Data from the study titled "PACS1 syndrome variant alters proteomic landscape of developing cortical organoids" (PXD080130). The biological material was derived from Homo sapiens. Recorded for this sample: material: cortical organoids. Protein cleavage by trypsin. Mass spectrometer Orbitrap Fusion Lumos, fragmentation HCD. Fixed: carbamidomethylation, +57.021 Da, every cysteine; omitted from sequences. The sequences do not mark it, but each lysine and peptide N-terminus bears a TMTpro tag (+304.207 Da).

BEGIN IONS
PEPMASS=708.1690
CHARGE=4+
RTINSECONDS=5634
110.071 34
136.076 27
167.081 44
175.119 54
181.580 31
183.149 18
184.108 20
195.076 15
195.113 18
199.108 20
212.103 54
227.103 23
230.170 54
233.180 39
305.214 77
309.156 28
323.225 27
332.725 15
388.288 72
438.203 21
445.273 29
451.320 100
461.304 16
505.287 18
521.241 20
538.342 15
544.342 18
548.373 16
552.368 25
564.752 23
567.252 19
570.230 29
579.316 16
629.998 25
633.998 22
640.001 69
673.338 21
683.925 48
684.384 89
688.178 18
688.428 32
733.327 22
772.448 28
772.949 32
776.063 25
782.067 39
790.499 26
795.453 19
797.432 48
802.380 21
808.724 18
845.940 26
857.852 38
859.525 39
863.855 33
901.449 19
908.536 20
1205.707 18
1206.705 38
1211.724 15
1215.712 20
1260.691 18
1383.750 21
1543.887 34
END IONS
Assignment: GT(+79.97)VIKVPLKVEQANNAR, 90%
Modifications: phosphorylation on T2; Chemical formula: C104[13C]21H217N28[15N]6O36P; Calculated monoisotopic mass: 2828.6459 Da; Share of listed intensity explained: 17%; Bond coverage: 5 of 16; Measured neutral mass: 2828.647 Da
Annotation: [(305.214, "cleaved tag"), (175.119, "y_1"), (1543.887, "y_11"), (772.949, "y_11^2 M+1"), (445.273, "b_2-H3PO4"), (772.448, "y_11^2"), (802.380, "y_7"), (673.338, "y_6"), (901.449, "y_8"), (544.342, "b_3-H3PO4")]